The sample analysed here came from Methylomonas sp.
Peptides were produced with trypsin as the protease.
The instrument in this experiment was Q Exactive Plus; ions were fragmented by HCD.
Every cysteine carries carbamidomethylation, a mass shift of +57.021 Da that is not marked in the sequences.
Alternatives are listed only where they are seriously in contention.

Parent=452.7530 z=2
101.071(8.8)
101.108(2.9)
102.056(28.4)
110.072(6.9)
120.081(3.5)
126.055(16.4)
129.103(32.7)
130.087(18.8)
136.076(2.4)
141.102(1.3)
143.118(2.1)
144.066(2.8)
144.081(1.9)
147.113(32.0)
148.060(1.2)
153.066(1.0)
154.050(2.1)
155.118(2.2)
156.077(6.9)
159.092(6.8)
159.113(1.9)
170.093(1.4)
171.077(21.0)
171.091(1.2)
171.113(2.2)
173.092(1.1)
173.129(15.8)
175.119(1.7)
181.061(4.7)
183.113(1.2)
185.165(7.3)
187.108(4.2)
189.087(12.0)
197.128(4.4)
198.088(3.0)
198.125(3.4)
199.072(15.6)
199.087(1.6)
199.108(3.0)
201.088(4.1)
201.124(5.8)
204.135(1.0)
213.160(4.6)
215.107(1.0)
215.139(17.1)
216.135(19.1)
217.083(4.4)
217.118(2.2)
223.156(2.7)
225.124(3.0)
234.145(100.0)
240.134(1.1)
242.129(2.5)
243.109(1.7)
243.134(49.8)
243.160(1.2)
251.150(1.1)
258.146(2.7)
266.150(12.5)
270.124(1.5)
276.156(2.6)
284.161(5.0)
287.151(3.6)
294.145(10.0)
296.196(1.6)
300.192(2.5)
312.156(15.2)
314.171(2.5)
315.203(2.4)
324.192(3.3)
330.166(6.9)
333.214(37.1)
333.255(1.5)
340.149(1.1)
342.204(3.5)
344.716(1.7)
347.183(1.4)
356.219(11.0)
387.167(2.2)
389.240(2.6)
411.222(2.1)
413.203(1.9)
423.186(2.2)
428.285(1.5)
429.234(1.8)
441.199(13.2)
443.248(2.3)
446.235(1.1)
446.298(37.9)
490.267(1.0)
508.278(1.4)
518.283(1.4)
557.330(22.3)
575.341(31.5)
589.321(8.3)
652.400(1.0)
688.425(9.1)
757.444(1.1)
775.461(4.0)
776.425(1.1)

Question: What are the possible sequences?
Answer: ESLELVSK
Probability correct: 0.99

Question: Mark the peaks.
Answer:
imm. K	101.11
a1	102.06
y1-H2O	129.10
y1-NH3	130.09
y1	147.11
internal VS-CO	159.11
internal SL-CO	173.13
internal SL-H2O	183.11
internal LV-CO	185.17
internal VS	187.11
a2	189.09
b2-H2O	199.07
internal SL	201.12
internal LV	213.16
y4-NH3^2	215.14
y2-H2O	216.14
b2	217.08
y2-NH3	217.12
internal LE-H2O	225.12
y2	234.15
internal LE	243.13
internal LVS	300.19
b3-H2O	312.16
y3-H2O	315.20
internal ELV-H2O	324.19
b3	330.17
y3	333.21
internal ELV	342.20
y6^2	344.72
internal LEL	356.22
y4-H2O	428.29
internal ELVS	429.23
b4-H2O	441.20
internal SLEL	443.25
y4	446.30
y5-H2O	557.33
y5	575.34
y6	688.43
y7-H2O	757.44
y7	775.46

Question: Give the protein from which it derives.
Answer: Small ribosomal subunit protein uS7 (rpsG, A0A177NRL9, Methylomonas koyamae), residues 57 to 64.